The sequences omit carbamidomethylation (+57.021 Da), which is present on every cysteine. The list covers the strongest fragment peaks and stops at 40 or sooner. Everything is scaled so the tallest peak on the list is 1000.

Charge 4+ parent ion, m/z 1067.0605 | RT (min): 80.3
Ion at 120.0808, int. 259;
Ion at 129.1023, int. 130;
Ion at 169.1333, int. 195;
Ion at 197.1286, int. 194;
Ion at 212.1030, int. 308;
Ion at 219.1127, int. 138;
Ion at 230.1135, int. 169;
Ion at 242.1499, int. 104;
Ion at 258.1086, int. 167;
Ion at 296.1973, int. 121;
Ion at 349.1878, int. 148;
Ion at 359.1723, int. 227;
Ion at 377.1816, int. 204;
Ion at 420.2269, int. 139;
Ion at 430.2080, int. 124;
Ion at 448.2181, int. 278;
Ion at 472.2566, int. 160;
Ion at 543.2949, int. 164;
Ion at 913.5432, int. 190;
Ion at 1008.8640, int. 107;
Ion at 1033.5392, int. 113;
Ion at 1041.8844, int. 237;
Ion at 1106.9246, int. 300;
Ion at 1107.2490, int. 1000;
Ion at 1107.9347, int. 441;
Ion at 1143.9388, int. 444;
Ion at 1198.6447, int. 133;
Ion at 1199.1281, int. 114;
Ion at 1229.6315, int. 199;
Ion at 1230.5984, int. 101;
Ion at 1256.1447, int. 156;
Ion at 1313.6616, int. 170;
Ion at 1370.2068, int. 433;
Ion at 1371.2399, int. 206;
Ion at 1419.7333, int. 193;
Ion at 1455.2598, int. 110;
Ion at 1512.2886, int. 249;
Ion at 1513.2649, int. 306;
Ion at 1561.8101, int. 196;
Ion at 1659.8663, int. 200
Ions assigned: y24++ (1370.2068); b3-H2O (212.1030); y30+++ (1106.9246); b5 (448.2181); Imm-F (120.0808); y27++ (1512.2886); b4-H2O (359.1723); b4 (377.1816); y30++ (1659.8663); y28++ (1561.8101); int PV-CO (169.1333); int PV (197.1286); y13 (1419.7333); y9 (913.5432); y23++ (1313.6616); b3 (230.1135); int QE (258.1086); b6-H2O (543.2949); y22++ (1256.1447); a4 (349.1878); int AF (219.1127); y21++ (1198.6447); b5-H2O (430.2080); int PVV (296.1973); y18++ (1033.5392); y26++ (1455.2598); int LQ (242.1499)
Putative peptide: ASAFALQEQPVVNAVIDDTTKEVVYRDYIDISVAVATPR via the M+1 peak
Certainty: probable
Matched intensity: 59% | Bonds covered: 14 of 38 | Protein match: Dihydrolipoyllysine-residue succinyltransferase component of 2-oxoglutarate dehydrogenase complex, mitochondrial (DLST, P36957) | Species: Homo sapiens

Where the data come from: Taxon: Homo sapiens. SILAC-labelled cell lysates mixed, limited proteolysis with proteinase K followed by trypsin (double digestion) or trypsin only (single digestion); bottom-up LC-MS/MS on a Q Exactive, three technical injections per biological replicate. Sample conditions: strain: MCF-7; material: cell lysate; method: SILAC, Q Exactive; silac pair: MCF-7 vs MCF-7 control. Enzyme used for proteolysis: trypsin. For these spectra the fragmentation method was HCD.